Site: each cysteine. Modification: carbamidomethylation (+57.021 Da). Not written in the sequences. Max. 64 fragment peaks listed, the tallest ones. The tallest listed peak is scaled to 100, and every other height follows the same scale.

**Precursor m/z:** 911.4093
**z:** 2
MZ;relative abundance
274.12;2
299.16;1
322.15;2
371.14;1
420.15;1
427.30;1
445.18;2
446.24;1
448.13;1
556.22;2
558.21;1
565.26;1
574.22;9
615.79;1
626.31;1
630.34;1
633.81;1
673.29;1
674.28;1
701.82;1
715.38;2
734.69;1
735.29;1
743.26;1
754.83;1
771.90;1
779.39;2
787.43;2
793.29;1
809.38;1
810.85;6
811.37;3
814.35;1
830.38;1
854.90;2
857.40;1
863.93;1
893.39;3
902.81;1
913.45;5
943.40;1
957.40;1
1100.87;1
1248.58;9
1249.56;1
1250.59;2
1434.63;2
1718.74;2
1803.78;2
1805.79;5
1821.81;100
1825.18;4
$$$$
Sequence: NSWGEPWGEK(+86.04)GWM(+15.99)R (prob. 0.40)
Annotated peaks:
371.14,b3-NH3
445.18,b4
556.22,b5-H2O
565.26,y4
574.22,b5
615.79,y9-H2O 2+
779.39,y5
810.85,y12 2+
1248.58,y9
1434.63,y11

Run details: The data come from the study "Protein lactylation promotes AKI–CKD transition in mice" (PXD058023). Sampled organism(s): Mus musculus. Conditions of this sample: material: kidney. Enzymatic digestion was performed using trypsin. The mass spectrometer used for acquisition was timsTOF Pro. The software merged each recognised isotope cluster into one peak at charge 1.